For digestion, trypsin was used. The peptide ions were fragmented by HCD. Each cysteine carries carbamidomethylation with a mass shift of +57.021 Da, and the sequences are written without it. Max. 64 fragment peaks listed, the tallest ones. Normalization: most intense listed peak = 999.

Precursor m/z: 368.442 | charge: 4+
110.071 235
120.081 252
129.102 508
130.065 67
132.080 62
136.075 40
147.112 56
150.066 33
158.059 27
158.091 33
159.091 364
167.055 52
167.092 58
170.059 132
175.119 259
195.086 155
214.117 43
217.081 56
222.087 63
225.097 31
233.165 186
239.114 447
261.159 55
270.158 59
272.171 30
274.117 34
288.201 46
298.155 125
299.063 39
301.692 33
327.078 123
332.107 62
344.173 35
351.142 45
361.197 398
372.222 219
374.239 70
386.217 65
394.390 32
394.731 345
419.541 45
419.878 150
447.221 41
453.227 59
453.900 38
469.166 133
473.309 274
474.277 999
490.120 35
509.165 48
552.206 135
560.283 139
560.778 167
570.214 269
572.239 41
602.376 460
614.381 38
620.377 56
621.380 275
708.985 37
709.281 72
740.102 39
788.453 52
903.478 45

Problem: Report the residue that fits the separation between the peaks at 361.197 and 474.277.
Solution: The peaks are 113.080 apart, matching leucine or isoleucine (L/I) with residue mass 113.084.

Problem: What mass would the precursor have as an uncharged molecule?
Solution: Subtract 1.00728 from the m/z and multiply the result by 4: 1469.739 Da.

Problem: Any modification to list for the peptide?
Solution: No.

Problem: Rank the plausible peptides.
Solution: ITHSEDWKLWR (99%)

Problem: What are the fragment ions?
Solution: y3 (474.28); y4 (602.38); internal TH (239.11); y2 (361.20); imm(W) (159.09); y5++ (394.73); y1 (175.12); imm(H) (110.07); y8++ (560.28); internal HSED (469.17); y5-NH3++ (386.22); internal SED (332.11); y10+++ (453.23); internal SE (217.08); y5 (788.45); y9+++ (419.54); y6 (903.48); y2-NH3 (344.17); y1-NH3 (158.09); y4++ (301.69); internal HS (225.10)